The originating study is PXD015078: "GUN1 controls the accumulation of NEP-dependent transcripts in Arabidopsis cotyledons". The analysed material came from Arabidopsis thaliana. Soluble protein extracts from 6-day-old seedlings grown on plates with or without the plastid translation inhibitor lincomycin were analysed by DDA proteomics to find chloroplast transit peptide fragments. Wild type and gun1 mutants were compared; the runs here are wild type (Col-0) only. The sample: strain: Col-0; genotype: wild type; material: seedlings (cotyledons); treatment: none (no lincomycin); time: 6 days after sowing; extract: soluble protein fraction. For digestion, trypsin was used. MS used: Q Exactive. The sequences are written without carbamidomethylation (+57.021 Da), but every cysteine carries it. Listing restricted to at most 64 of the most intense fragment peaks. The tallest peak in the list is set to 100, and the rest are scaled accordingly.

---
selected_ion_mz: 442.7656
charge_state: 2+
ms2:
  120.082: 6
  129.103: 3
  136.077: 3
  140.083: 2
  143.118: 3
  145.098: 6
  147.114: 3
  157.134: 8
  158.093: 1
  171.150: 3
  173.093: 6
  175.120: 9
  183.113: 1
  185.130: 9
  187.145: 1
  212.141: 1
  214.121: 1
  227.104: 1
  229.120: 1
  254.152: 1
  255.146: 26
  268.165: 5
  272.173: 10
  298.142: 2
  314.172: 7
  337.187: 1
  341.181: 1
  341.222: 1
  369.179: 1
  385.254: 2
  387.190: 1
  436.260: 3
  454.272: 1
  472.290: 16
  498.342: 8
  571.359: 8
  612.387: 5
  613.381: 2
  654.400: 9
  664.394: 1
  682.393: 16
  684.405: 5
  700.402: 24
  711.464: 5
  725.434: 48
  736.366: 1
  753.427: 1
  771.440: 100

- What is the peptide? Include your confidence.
  LSEGIPIR (good)

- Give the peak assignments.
  158.093 y1-NH3, 175.120 y1, 183.113 b2-H2O, 268.165 int(GIP), 369.179 b4-H2O, 385.254 y3, 387.190 b4, 498.342 y4, 684.405 y6, 753.427 y7-H2O, 771.440 y7

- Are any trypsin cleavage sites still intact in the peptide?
  Count: 0.

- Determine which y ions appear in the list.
  y1, y3, y4, y6 and y7.

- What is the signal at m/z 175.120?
  m/z 175.120, ion y1, the last residue (R), charge 1+.

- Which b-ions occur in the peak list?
  b4.